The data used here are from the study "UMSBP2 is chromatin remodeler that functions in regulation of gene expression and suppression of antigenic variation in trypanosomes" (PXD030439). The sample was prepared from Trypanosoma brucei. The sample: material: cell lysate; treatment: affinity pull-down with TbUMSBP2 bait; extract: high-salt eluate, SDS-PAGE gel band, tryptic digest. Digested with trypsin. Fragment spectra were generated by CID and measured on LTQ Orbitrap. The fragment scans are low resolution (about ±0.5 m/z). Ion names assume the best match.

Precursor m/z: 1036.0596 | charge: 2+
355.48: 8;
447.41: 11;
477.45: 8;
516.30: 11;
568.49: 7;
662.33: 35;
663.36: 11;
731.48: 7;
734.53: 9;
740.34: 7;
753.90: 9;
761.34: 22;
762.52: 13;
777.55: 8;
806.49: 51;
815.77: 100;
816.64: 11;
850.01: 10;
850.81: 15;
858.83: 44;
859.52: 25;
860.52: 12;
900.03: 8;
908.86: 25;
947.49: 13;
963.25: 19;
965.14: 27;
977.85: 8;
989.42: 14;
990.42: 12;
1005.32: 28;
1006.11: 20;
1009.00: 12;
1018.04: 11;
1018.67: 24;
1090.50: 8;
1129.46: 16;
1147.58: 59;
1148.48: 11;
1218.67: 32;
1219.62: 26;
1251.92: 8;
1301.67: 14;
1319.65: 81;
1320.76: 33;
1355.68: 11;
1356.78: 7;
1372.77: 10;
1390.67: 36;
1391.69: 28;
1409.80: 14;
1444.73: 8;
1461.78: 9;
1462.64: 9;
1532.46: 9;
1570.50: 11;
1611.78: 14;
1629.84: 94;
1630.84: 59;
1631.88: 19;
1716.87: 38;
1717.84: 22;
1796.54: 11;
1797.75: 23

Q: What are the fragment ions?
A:
ion	m/z
y7	662.33
y8 +V	761.34
y10 +EV	989.42
y11 +T	1090.50
y12 +G	1147.58
y13 +A	1218.67
y14 +T	1319.65
y15 +A	1390.67
y16 +A	1461.78
y16 2+	731.48
y18 +PA	1629.84
y18 2+	815.77
y19 +S	1716.87
y19 2+	858.83
y21 2+ +IV	965.14
b16	1409.80
y14-H2O	1301.67
y15-H2O	1372.77
y16-NH3	1444.73
y18-H2O	1611.78
y18-H2O 2+	806.49
y19-H2O 2+	850.01
b9-H2O	734.53
y8 13C	762.52
y12 13C	1148.48
y13 13C	1219.62
y14 13C	1320.76
y15 13C	1391.69
y16 13C	1462.64
y18 13C	1630.84
y19 13C	1717.84

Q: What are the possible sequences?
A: AAIVSPAAATAGTEVVSKGDGAK - 99%